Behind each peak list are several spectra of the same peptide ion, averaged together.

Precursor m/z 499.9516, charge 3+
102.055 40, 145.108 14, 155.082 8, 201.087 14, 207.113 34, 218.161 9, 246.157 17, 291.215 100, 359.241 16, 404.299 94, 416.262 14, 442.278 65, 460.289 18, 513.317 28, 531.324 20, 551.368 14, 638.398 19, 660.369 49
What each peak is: y1 (291.215) | y2 (404.299) | y3 (551.368) | y4 (638.398) | b1 (246.157) | b2 (359.241) | b3 (460.289) | b4 (531.324) | b5 (660.369) | b3-H2O (442.278) | b4-H2O (513.317) | a1 (218.161) | int(AE) (201.087) | Imm-E (102.055) | tag ion (145.108)
Rank 1: (+144.10)-TLTAEAESFLK(+144.10) (confidence 0.99)
Formula: C62[13C]6H112N14[15N]2O21; Calculated monoisotopic mass: 1496.8330 Da; Intensity explained: 90%; Protein: ATP synthase subunit alpha, chloroplastic (atpA, P56757); Position in protein: 481-491; Protein's organism: Arabidopsis thaliana

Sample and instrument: Taxon: Arabidopsis thaliana. The spectra were recorded with HCD fragmentation.